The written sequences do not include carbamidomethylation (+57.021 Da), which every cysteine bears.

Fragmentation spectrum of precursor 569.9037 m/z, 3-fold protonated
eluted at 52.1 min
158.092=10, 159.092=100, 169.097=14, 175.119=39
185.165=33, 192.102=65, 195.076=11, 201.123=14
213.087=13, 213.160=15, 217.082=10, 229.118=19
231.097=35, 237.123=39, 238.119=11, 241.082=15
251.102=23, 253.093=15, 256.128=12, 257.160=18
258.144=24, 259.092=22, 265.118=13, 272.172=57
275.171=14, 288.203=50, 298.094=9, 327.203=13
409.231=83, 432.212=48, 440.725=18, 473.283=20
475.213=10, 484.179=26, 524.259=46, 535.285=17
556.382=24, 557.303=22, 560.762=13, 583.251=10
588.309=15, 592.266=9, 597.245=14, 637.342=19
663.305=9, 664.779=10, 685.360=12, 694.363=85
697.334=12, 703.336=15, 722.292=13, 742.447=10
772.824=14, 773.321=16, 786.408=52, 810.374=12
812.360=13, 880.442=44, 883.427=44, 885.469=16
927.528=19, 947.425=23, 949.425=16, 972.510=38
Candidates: {"YTDYTDHDYCVQK": "strong"}
Modifications: only the fixed ones | Chemical formula: C74H102N18O27S | Calculated mass: 1706.6883 Da | Mass error: +0.6 ppm | Intensity explained: 14% | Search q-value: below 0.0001 | Taxon: Ruegeria pomeroyi
Marked peaks:
158.092=10 (n/a), 159.092=100 (n/a), 169.097=14 (n/a), 175.119=39 (n/a)
185.165=33 (n/a), 192.102=65 (n/a), 195.076=11 (n/a), 201.123=14 (n/a)
213.087=13 (n/a), 213.160=15 (n/a), 217.082=10 (n/a), 229.118=19 (n/a)
231.097=35 (n/a), 237.123=39 (a(2)), 238.119=11 (n/a), 241.082=15 (n/a)
251.102=23 (n/a), 253.093=15 (n/a), 256.128=12 (n/a), 257.160=18 (y(2)-18)
258.144=24 (y(2)-17), 259.092=22 (n/a), 265.118=13 (b(2)), 272.172=57 (n/a)
275.171=14 (y(2)), 288.203=50 (n/a), 298.094=9 (n/a), 327.203=13 (n/a)
409.231=83 (n/a), 432.212=48 (n/a), 440.725=18 (n/a), 473.283=20 (n/a)
475.213=10 (y(7)^2+), 484.179=26 (n/a), 524.259=46 (n/a), 535.285=17 (n/a)
556.382=24 (n/a), 557.303=22 (n/a), 560.762=13 (n/a), 583.251=10 (y(9)^2+)
588.309=15 (n/a), 592.266=9 (n/a), 597.245=14 (n/a), 637.342=19 (n/a)
663.305=9 (n/a), 664.779=10 (y(10)^2+), 685.360=12 (n/a), 694.363=85 (n/a)
697.334=12 (y(5)), 703.336=15 (n/a), 722.292=13 (y(11)^2+), 742.447=10 (n/a)
772.824=14 (y(12)^2+), 773.321=16 (y(12)^2+ isotope), 786.408=52 (n/a), 810.374=12 (n/a)
812.360=13 (y(6)), 880.442=44 (n/a), 883.427=44 (n/a), 885.469=16 (n/a)
927.528=19 (n/a), 947.425=23 (n/a), 949.425=16 (y(7)), 972.510=38 (n/a)
Another precursor seems to contribute: EEWGIDHPR (2+, m/z 569.76): y(1) (175.119), b(2) (259.092), y(2) (272.172), y(3) (409.231), y(4) (524.259), y(5) (637.342), y(6) (694.363), y(7) (880.442)

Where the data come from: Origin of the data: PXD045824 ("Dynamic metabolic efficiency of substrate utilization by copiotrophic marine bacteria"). The study covers Alteromonas macleodii and Ruegeria pomeroyi DSS-3. Experimental condition: strain: DSS-3; material: cells; medium: glucose + acetate. For digestion, trypsin was used. Which instrument? Orbitrap Fusion.